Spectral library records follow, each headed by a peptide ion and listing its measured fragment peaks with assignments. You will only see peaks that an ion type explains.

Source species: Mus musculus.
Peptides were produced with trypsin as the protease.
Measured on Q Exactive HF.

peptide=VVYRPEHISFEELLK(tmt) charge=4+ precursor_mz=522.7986
120.081 69 immonium F
136.076 20 immonium Y
171.149 15 a2
199.144 5 b2
207.113 12 SF-28 internal
230.170 44 whole tag
235.107 5 SF internal
259.092 3 EE internal
277.118 4 FE internal
376.276 100 y1
441.235 19 b7(2+)
489.360 34 y2
497.777 6 b8(2+)
518.308 5 b4
532.288 17 b9-18(2+)
541.293 10 b9(2+)
716.409 4 a6
744.404 19 b6
881.463 22 b7
966.550 5 a8
994.547 4 b8
Conf.: 0.99

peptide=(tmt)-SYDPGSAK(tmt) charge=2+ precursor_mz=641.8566
136.076 3 immonium Y
155.082 3 PG internal
230.170 100 whole tag
242.113 2 PGS internal
289.207 14 a1
313.151 3 PGSA internal
317.203 31 b1
358.265 2 y1-18
376.276 38 y1
447.313 10 y2
452.271 15 a2
480.266 15 b2
534.345 6 y3
577.282 6 b3-18
591.366 9 y4
595.293 98 b3
670.408 6 y5-18
688.419 97 y5
803.446 3 y6
836.398 2 b6
Conf.: 0.99